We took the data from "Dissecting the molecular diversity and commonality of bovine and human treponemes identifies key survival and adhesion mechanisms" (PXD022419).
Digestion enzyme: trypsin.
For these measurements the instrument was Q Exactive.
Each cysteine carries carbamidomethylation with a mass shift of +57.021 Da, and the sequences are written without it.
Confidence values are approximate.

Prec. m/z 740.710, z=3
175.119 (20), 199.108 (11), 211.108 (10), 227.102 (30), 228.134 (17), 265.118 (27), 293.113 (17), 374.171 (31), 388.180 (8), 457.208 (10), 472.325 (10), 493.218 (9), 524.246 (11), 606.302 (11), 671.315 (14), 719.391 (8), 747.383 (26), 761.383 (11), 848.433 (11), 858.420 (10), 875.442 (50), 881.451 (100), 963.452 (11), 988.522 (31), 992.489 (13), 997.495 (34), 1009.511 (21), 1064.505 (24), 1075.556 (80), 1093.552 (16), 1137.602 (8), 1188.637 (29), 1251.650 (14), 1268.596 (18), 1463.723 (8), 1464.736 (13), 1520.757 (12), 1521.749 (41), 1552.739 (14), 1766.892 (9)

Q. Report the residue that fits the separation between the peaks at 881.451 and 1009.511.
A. The difference is 128.060, which corresponds to glutamine (Q), residue mass 128.059.

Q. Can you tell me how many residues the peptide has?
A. 19 residues.

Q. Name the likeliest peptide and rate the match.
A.
1. VQPEFVGPDNKQPLFSFDR (99%)

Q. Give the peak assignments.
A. y1 = 175.12; b2-NH3 = 211.11; b2 = 228.13; int. PEF = 374.17; y4 = 524.25; b11^2+ = 606.30; y5 = 671.32; y15-NH3^2+ = 875.44; y7 = 881.45; y8-NH3 = 992.49; y8 = 1009.51; y9 = 1137.60; y10 = 1251.65; y12 = 1463.72; y12 isotope = 1464.74; y13 = 1520.76; y15 = 1766.89

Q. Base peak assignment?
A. That peak, m/z 881.451, is y7: the last 7 residues (PLFSFDR), charge 1+.

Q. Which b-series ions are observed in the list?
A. b2 and b11.

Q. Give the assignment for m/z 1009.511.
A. m/z 1009.511 represents y8, namely the last 8 residues (QPLFSFDR), charge 1+.

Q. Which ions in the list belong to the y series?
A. y1, y4, y5, y7, y8, y9, y10, y12, y13 and y15.